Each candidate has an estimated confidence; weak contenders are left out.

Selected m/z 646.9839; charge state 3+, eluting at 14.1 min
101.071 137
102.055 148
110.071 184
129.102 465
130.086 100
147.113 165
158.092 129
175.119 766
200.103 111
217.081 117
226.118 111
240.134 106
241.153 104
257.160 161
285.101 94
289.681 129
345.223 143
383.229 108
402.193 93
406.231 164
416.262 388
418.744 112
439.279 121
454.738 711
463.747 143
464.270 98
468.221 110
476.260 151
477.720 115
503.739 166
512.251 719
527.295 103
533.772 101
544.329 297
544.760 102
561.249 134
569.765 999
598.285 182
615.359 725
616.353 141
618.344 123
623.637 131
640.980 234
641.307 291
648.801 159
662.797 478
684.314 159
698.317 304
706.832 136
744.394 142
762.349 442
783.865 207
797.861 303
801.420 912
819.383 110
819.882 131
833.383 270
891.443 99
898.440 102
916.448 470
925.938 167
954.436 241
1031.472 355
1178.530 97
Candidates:
1. APRRPQSDDDGEAQAAVR - firm
Modifications: none
Formula: C77H127N29O30
Precursor mass error: -0.3 ppm
Matched intensity: 70%
Bonds covered: 12 of 17
Observed mass: 1937.930 Da
Residues the ladder does not order: A1-R4, Q6-D8
Explained peaks: 175.119 [y_1], 345.223 [y_3], 416.262 [y_4], 615.359 [y_6], 744.394 [y_7], 801.420 [y_8], 916.448 [y_9], 1031.472 [y_10], 241.153 [b_4++], 289.681 [b_5++], 454.738 [b_8++], 512.251 [b_9++], 569.765 [b_10++], 662.797 [b_12++], 698.317 [b_13++], 762.349 [b_14++], 797.861 [b_15++], 833.383 [b_16++], 158.092 [y_1-NH3], 257.160 [y_2-NH3], 527.295 [y_5-NH3], 898.440 [y_9-H2O], 925.938 [y_17-NH3++], 464.270 [b_4-NH3], 891.443 [b_8-NH3], 503.739 [b_9-NH3++], 561.249 [b_10-NH3++], 1178.530 [b_11-NH3], 640.980 [parent-H2O+++], 641.307 [parent-NH3+++], 200.103 [internal-AQ], 226.118 [internal-PQ], 101.071 [imm. Q], 102.055 [imm. E]

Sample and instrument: Sample conditions: run type: standard. Ions fragmented via HCD. These are synthetic peptides, not a digest.